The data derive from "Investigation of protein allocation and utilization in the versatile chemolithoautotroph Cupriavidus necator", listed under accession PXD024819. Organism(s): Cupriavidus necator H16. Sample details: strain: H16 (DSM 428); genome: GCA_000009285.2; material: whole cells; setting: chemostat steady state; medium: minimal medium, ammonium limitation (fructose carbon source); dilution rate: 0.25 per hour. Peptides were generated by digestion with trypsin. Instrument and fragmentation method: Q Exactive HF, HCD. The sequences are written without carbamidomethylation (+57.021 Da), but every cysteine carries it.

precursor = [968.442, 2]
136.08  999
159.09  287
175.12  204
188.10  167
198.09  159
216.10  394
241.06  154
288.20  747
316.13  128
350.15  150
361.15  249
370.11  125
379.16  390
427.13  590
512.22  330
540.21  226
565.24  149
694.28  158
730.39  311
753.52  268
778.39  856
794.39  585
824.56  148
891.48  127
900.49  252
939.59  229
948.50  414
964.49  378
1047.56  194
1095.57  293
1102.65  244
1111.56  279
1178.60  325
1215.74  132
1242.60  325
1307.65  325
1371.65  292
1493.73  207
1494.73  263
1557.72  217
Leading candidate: NTYWEM(+15.99)FGLPMFDLR (fairly high)
Modifications: oxidation on M6
Chemical formula: C90H126N20O24S2
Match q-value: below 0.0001
Explained peaks: Imm-Y at 136.08 | y6+ at 778.39 | y2+ at 288.20 | y8+ at 948.50 | b2+ at 216.10 | b3+ at 379.16 | y10-CH4SO+ at 1178.60 | y10+ at 1242.60 | y11-CH4SO+ at 1307.65 | y9+ at 1095.57 | y11+ at 1371.65 | Imm-W at 159.09 | y12-CH4SO+ iso1 at 1494.73 | b3-H2O+ at 361.15 | y12+ at 1557.72 | y12-CH4SO+ at 1493.73 | y1+ at 175.12 | a2+ at 188.10 | b2-H2O+ at 198.09 | b5+ at 694.28 | YW internal at 350.15 | b4+ at 565.24 | WE internal at 316.13 | y7+ at 891.48